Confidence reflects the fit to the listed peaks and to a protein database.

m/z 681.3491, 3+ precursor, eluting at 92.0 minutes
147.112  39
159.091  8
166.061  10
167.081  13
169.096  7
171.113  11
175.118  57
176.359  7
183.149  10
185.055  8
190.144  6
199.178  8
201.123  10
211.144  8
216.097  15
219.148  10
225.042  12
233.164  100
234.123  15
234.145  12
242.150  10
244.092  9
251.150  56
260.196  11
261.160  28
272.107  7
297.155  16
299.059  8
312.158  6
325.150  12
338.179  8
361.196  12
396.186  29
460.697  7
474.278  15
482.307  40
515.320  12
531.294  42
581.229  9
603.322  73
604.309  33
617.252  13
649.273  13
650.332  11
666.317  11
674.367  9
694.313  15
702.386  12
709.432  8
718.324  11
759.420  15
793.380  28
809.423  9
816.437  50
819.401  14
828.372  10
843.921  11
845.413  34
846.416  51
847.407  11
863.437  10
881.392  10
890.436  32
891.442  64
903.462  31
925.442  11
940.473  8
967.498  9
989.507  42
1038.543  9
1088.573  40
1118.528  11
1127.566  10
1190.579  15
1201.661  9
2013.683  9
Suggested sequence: FLGPSDSHIVVASNSPC(+71.04)LK
Estimated confidence: leaning, 75%
Precursor neutral mass: 2041.025 Da
Labelled peaks: 147.112 y1 | 233.164 a2 | 260.196 y2 | 261.160 b2 | 338.179 int. SHI | 531.294 y4 | 603.322 b12-H2O++ | 819.401 y7 | 890.436 y8 | 891.442 y17++ | 989.507 y9 | 1088.573 y10 | 1201.661 y11

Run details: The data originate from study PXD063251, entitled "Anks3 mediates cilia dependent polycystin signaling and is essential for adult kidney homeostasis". Sample source (organism): Mus musculus. Recorded for this sample: strain: Pkd1 flox/flox; Pax8rtTA; TetOCre; material: primary kidney cell culture; extract: anti-Anks3 immunoprecipitate, 75 kDa gel band. Digestion of the proteins employed trypsin. Acquisition was done on Q Exactive Plus.